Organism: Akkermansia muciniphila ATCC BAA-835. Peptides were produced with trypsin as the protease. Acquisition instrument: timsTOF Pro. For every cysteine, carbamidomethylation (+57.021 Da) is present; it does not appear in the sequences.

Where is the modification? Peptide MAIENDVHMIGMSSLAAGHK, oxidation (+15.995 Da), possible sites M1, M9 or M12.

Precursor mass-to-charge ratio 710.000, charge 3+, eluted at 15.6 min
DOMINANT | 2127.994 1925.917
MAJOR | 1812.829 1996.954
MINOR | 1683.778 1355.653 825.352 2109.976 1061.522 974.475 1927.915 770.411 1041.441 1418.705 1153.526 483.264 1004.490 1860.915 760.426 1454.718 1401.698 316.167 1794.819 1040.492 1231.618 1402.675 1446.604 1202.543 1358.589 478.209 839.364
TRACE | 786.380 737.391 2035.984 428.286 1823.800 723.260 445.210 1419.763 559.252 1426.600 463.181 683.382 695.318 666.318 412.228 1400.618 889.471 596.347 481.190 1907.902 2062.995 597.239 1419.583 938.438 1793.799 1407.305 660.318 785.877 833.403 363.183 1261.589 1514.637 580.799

M12, not M9, is consistent with y10 at 974.475 and b9 at 1041.441. The ion evidence from y17 at 1812.829, y18 at 1925.917 and y19 at 1996.954 matches a modified M12 and not a modification on M1. Assigned site M12: MAIENDVHMIGM[Oxidation]SSLAAGHK.

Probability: 98%
Annotation:
412.228 y4
483.264 y5
596.347 y6
683.382 y7
770.411 y8
974.475 y10
1355.653 y13
1454.718 y14
1683.778 y16
1812.829 y17
1925.917 y18
1996.954 y19
666.318 y19³⁺
316.167 b3
445.210 b4
559.252 b5
1041.441 b9
1358.589 b12
833.403 y16-H2O²⁺
1794.819 y17-H2O
1907.902 y18-H2O
1514.637 b14-H2O
2127.994 precursor
Likely interfering peptide: DTYTLTM[Oxidation]VDGMR/2 at m/z 709.81, with y4 478.209, b4 481.190, b6 695.318, y7 825.352, y8 938.438, y10 1202.543